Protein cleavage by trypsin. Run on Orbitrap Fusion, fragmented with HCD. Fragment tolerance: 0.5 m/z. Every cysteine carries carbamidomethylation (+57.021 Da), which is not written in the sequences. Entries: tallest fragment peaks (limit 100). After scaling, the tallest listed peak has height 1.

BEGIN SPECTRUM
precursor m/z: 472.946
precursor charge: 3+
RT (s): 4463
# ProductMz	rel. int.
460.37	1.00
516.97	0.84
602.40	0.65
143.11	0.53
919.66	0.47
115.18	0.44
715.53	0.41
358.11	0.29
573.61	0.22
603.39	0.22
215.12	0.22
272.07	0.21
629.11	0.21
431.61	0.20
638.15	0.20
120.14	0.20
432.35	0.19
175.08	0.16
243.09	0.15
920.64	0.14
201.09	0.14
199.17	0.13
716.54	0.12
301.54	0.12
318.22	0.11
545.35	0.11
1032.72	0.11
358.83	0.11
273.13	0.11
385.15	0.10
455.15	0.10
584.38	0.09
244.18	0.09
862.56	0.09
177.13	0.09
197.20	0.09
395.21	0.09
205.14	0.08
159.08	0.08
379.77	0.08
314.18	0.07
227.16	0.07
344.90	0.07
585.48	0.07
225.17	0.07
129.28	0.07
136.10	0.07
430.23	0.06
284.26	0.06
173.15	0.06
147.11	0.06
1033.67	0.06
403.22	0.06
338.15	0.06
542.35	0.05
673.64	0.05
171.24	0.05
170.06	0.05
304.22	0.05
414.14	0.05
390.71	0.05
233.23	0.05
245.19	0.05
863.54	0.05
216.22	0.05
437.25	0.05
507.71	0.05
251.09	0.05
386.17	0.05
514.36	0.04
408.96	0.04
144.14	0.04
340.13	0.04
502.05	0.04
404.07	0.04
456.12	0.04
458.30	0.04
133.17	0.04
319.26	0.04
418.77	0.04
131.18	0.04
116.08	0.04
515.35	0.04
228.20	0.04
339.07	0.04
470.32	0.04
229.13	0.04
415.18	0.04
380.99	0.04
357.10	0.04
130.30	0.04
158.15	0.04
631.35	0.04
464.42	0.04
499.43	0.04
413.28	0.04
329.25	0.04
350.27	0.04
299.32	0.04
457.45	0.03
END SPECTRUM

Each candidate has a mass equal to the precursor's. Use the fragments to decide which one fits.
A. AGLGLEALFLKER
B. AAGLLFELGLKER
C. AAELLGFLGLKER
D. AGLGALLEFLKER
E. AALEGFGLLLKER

AAELLGFLGLKER, listed as C. Counting the matched b and y ions gives 10 for A, 14 for B, 22 for C, 9 for D and 15 for E.

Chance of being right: 99%
Identified fragments: 175.08 (y1+), 304.22 (y2+), 432.35 (y3+), 545.35 (y4+), 602.40 (y5+), 715.53 (y6+), 358.11 (y6++), 862.56 (y7+), 431.61 (y7++), 919.66 (y8+), 460.37 (y8++), 1032.72 (y9+), 516.97 (y9++), 573.61 (y10++), 638.15 (y11++), 143.11 (b2+), 272.07 (b3+), 385.15 (b4+), 584.38 (y5-H2O+), 629.11 (y11-H2O++), 115.18 (a2+), 120.14 (immonium F), 603.39 (y5+ isotope), 716.54 (y6+ isotope), 863.54 (y7+ isotope), 920.64 (y8+ isotope), 1033.67 (y9+ isotope)